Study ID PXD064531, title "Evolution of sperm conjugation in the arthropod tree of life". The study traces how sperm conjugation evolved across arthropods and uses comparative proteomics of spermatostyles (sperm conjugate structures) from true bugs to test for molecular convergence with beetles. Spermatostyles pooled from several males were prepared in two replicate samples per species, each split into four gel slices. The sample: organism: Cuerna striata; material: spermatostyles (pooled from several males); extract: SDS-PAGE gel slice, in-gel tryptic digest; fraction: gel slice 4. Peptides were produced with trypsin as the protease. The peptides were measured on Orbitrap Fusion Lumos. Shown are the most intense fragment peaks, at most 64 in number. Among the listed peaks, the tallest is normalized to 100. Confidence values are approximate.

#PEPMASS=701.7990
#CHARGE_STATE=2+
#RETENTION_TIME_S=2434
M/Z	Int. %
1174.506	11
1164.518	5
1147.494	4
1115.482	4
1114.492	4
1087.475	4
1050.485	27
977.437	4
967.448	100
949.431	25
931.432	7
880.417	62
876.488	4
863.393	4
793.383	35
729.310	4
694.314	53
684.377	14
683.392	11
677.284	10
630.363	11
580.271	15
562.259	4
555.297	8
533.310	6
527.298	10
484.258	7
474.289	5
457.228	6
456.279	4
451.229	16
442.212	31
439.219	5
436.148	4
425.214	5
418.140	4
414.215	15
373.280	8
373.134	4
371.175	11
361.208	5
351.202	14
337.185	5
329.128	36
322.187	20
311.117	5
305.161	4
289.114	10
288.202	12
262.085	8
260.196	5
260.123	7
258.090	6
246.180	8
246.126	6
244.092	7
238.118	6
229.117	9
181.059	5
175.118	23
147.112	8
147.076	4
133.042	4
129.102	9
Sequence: SSNM(+15.99)SSVNEEFR, probability 99%
Modified residues: oxidation on M4
Elemental formula: C55H87N17O24S
Calculated monoisotopic mass: 1401.5831 Da
Precursor mass error: +0.3 ppm
Matched intensity: 55%
Cleavages seen: 9 of 11
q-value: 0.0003
Cleavage: one end was not made by the enzyme
Peaks accounted for:
a2 147.076
y1 175.118
int(NE) 244.092
int(NM(+15.99)) 262.085
b3 289.114
y2-NH3 305.161
y2 322.187
int(NEE) 373.134
b4-H2O 418.140
b4 436.148
y3 451.229
y4-H2O 562.259
y4 580.271
y5-NH3 677.284
y5 694.314
y6 793.383
y7-NH3 863.393
y7 880.417
y8-H2O 949.431
y8 967.448
y9-CH4SO 1050.485